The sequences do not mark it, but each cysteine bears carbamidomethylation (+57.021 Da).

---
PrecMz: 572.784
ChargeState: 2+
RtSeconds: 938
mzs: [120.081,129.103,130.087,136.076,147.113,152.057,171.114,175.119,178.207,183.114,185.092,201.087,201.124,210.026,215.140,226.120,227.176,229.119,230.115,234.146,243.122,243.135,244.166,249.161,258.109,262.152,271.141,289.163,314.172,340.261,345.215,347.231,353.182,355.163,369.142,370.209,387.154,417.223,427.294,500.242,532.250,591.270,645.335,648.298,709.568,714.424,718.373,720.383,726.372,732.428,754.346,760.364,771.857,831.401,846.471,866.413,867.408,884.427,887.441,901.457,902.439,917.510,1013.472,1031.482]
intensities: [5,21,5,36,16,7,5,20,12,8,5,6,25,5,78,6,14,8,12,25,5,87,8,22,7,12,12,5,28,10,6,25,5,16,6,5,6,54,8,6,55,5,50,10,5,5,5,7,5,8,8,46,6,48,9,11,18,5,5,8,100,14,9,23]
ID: IEAADLN[Deamidated]GANR
Certainty: 99%
Modifications: deamidation on N7
Molecular formula: C46H77N15O19
Calculated mass: 1143.5520 Da
Matched intensity: 60%
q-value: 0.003
From protein: Low-density lipoprotein receptor-related protein 4 (LRP4, O75096)
Protein positions: 1235-1245
Measured neutral mass: 1143.553 Da
Residues whose order the peaks leave open: G8-A9
Identified fragments:
| m/z | ion |
|---|---|
| 175.119 | y1 |
| 289.163 | y2 |
| 417.223 | y4 |
| 532.250 | y5 |
| 645.335 | y6 |
| 760.364 | y7 |
| 831.401 | y8 |
| 902.439 | y9 |
| 1031.482 | y10 |
| 243.135 | b2 |
| 314.172 | b3 |
| 500.242 | b5 |
| 884.427 | y9-H2O |
| 1013.472 | y10-H2O |
| 215.140 | a2 |
| 201.087 | int. EA |
| 201.124 | int. DL-CO |
| 229.119 | int. DL |
| 258.109 | int. AAD |
| 387.154 | int. EAAD |

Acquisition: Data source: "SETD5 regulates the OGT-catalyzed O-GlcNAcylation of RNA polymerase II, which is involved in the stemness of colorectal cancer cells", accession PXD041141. The material is from Homo sapiens. The proteins underwent trypsin digestion. Instrument and fragmentation method: Orbitrap Fusion Lumos, HCD.